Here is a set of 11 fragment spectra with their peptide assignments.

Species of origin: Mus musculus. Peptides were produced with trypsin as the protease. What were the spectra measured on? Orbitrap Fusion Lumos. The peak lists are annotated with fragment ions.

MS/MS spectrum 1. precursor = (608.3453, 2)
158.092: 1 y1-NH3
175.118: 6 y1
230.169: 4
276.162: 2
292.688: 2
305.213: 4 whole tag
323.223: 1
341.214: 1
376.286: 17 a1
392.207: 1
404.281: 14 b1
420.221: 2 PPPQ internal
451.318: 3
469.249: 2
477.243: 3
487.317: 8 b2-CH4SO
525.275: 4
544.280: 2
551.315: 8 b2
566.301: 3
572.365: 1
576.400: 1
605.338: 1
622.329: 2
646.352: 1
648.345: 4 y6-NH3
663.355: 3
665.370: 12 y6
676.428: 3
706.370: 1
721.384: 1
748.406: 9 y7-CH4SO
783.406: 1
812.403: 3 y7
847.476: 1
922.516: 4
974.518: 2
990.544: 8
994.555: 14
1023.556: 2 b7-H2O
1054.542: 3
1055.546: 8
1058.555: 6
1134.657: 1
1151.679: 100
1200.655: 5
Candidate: [TMTpro]-VM[Oxidation]PPPQAR, 90%
Share of listed intensity explained: 31%
Cleavages seen: 3 of 7
From protein: NADH dehydrogenase (Ubiquinone) flavoprotein 3 (Ndufv3, Q91WP8)
Observed mass: 1214.676 Da

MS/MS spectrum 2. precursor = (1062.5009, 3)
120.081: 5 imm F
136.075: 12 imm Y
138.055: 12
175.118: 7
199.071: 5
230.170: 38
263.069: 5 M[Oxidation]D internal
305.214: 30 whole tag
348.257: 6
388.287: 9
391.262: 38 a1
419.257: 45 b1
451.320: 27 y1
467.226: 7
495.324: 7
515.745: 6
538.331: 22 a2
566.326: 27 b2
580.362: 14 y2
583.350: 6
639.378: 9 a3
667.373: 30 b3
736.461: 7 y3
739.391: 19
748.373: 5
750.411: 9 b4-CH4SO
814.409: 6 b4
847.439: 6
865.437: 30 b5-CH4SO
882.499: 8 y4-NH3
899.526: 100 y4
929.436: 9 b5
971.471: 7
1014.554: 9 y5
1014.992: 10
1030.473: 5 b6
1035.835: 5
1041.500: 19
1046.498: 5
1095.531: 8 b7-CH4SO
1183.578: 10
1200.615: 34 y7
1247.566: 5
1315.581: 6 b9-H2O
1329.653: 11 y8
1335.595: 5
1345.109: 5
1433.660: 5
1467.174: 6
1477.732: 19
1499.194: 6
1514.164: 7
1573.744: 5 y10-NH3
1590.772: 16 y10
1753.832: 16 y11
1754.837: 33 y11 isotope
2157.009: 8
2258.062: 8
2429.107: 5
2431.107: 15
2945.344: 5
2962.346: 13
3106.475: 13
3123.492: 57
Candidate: [TMTpro]-NFTM[Oxidation]DTESSVYNFEGEDYREK[TMTpro], 99%
Share of listed intensity explained: 61%
Cleavages seen: 15 of 20
From protein: SWI/SNF-related matrix-associated actin-dependent regulator of chromatin subfamily A member 5 (Smarca5, Q91ZW3)
Observed mass: 3184.481 Da

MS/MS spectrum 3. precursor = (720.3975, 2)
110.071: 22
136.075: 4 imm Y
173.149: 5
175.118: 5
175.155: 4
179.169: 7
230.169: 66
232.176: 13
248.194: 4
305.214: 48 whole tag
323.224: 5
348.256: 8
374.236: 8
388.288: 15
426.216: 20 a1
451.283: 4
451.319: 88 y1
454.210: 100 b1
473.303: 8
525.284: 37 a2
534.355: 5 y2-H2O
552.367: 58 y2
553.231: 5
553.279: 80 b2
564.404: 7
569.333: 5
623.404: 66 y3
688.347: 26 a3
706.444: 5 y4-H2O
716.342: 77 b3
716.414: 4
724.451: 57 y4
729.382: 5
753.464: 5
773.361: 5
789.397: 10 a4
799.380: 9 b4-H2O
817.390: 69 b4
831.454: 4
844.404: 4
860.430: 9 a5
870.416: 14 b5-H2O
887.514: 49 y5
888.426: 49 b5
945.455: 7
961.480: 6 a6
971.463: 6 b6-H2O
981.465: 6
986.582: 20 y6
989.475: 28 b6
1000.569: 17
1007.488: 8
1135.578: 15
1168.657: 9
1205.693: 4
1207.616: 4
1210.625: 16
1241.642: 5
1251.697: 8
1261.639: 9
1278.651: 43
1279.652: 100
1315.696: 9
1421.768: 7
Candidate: [+304.2071]-C[+45.9877]VYTATK[+304.2071], 90%
From protein: Embigin (Emb, P21995)
Observed mass: 1438.780 Da

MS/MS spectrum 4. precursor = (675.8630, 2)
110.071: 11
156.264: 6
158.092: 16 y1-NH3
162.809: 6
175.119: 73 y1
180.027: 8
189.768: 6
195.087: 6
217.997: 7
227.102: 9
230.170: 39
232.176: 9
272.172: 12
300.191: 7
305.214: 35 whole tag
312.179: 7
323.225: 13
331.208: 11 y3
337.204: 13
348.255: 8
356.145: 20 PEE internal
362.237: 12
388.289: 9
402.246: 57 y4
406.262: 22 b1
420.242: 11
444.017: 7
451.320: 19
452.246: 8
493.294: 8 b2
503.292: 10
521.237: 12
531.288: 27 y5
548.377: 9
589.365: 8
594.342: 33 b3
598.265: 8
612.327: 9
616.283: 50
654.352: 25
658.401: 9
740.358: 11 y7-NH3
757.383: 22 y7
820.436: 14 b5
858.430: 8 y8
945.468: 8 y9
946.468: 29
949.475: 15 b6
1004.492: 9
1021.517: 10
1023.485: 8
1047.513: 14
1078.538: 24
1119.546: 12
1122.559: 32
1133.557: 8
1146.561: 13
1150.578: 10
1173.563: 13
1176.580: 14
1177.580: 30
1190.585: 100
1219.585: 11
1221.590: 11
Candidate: [TMTpro]-TSTPEEAGVR, 99%
Share of listed intensity explained: 35%
Cleavages seen: 7 of 9
Observed mass: 1349.711 Da

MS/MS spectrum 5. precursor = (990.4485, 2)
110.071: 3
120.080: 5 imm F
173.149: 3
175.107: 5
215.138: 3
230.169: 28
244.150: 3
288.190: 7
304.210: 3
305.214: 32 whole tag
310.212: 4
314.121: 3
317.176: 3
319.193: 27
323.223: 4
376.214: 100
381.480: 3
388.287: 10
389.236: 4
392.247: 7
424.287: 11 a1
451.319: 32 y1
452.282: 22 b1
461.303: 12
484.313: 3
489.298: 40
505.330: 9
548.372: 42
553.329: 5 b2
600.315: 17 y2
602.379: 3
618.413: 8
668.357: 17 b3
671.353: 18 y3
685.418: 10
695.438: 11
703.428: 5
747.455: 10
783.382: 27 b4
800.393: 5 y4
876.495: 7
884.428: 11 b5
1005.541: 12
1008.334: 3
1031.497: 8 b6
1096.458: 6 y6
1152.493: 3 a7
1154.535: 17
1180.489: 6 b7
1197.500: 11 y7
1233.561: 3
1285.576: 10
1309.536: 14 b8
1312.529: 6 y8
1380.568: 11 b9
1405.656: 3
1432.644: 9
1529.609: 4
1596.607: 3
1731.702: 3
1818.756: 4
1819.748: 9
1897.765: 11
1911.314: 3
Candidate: [+304.2071]-FTDDTFC[+45.9877]EAC[+45.9877]K[+304.2071], 90%
From protein: Ras-related protein Rab-12 (Rab12, P35283)
Observed mass: 1978.882 Da

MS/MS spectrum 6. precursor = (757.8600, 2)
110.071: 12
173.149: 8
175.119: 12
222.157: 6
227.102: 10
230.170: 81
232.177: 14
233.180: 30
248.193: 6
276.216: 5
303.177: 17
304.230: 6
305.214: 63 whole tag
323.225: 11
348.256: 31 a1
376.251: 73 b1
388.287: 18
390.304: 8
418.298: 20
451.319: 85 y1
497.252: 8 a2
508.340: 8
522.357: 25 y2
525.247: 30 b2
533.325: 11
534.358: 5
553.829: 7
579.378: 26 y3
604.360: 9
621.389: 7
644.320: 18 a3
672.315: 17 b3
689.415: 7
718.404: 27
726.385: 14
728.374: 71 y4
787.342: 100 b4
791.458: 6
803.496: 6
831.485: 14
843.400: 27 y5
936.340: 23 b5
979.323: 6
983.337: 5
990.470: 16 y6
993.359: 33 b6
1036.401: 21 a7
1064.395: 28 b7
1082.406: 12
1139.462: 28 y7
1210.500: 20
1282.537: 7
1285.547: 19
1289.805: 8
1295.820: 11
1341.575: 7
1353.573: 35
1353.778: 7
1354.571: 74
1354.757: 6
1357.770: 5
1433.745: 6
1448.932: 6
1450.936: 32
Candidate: [+304.2071]-AC[+45.9877]FDC[+45.9877]GAK[+304.2071], 90%
From protein: ADP-ribosylation factor GTPase-activating protein 2 (Arfgap2, Q99K28)
Observed mass: 1513.705 Da

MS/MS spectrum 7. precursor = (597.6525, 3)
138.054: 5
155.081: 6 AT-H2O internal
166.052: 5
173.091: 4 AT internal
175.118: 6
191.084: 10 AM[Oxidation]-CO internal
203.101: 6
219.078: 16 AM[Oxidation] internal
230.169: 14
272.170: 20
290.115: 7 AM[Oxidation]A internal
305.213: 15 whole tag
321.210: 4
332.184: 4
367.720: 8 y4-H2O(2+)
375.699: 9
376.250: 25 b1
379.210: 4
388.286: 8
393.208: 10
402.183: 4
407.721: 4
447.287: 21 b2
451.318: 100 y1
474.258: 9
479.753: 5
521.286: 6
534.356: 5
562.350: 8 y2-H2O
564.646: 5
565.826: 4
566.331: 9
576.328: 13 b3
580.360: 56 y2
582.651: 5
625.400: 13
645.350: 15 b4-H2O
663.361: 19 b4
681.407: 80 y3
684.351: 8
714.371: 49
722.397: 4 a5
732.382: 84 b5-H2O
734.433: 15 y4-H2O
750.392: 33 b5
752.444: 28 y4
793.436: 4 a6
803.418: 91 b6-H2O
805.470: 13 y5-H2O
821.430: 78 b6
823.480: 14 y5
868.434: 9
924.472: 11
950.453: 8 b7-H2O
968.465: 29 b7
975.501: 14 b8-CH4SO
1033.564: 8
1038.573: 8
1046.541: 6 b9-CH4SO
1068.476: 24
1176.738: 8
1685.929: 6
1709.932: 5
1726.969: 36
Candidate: [TMTpro]-AAESSAM[Oxidation]AATEK[TMTpro], 99%
Share of listed intensity explained: 71%
Cleavages seen: 11 of 11
From protein: NADH dehydrogenase [ubiquinone] 1 alpha subcomplex subunit 7 (Ndufa7, Q9Z1P6)
Observed mass: 1789.936 Da

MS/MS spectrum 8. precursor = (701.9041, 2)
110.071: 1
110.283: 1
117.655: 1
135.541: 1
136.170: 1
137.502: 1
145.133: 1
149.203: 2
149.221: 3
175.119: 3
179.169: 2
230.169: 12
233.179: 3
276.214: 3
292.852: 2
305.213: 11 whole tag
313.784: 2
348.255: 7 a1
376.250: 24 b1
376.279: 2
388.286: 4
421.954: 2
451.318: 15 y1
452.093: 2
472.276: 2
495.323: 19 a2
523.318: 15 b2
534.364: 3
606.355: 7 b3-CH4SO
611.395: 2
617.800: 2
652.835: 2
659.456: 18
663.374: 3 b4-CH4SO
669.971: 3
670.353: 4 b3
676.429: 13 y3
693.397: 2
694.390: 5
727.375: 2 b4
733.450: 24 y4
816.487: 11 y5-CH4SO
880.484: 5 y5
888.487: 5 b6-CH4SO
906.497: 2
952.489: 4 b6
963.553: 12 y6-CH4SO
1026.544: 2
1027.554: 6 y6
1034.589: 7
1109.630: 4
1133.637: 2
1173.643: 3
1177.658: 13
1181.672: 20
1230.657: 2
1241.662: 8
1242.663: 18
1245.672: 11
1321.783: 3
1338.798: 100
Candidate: [TMTpro]-AFM[Oxidation]GPQK[TMTpro], 98%
Share of listed intensity explained: 40%
Cleavages seen: 5 of 6
From protein: Large ribosomal subunit protein uL3-like (Rpl3l, E9PWZ3)
Observed mass: 1401.794 Da

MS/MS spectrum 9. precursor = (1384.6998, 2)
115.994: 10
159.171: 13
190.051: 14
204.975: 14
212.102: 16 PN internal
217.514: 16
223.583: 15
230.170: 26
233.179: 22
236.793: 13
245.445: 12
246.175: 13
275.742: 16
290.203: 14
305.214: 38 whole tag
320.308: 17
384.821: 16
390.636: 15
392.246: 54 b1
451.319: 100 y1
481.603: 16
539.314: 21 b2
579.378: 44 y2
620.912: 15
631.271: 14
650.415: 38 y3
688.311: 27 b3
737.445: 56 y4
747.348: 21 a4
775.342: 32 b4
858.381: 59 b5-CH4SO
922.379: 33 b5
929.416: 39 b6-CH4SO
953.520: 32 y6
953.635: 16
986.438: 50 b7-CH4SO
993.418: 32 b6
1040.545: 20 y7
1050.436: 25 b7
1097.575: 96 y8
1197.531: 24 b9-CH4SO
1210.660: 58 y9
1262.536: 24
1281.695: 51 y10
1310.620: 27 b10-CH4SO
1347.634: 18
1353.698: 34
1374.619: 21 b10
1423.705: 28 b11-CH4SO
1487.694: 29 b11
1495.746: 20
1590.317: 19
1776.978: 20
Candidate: [+304.2071]-SFC[+45.9877]SM[+15.9949]AGPNLIAIGSSESAQK[+304.2071], 90%
From protein: N(G),N(G)-dimethylarginine dimethylaminohydrolase 1 (Ddah1, Q9CWS0)
Observed mass: 2767.385 Da

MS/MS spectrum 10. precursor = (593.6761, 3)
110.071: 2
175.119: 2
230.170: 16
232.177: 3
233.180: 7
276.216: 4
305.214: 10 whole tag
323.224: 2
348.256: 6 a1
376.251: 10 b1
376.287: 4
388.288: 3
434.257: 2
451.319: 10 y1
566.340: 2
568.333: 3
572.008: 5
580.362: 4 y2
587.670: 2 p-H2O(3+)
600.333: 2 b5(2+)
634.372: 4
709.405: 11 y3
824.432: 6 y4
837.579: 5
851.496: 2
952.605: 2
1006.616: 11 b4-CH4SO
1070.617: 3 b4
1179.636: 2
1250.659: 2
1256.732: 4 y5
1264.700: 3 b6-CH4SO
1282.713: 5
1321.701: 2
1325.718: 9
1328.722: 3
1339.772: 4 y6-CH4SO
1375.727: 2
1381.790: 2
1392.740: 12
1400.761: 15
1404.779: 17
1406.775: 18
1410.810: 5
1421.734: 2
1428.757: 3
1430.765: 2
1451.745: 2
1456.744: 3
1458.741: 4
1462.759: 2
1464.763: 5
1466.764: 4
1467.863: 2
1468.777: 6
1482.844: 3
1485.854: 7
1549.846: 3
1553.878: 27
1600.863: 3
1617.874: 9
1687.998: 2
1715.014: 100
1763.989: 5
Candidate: [TMTpro]-AM[Oxidation]K[TMTpro]DEEK[TMTpro], 90%
Share of listed intensity explained: 19%
Cleavages seen: 6 of 6
Observed mass: 1778.006 Da

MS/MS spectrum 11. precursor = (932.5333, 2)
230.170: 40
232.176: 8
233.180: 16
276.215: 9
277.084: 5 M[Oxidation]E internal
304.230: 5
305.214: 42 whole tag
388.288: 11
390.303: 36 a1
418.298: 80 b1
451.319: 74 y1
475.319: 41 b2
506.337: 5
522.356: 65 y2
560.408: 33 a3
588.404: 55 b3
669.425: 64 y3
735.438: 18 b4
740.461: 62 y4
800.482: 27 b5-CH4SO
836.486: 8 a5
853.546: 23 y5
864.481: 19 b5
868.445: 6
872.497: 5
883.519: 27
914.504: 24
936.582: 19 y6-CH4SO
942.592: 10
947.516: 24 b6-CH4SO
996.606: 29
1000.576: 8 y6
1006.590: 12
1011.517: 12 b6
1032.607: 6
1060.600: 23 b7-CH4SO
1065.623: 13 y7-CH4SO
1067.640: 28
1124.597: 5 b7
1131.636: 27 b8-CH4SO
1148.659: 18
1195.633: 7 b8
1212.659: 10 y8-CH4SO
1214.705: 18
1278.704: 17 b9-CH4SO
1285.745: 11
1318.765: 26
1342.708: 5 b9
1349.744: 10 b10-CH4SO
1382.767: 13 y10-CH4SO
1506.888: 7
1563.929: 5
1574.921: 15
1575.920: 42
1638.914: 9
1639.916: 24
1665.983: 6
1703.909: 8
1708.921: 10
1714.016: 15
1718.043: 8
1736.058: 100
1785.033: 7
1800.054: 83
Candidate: [TMTpro]-LGLM[Oxidation]EM[Oxidation]IAFAK[TMTpro], 99%
Share of listed intensity explained: 56%
Cleavages seen: 10 of 10
Observed mass: 1863.052 Da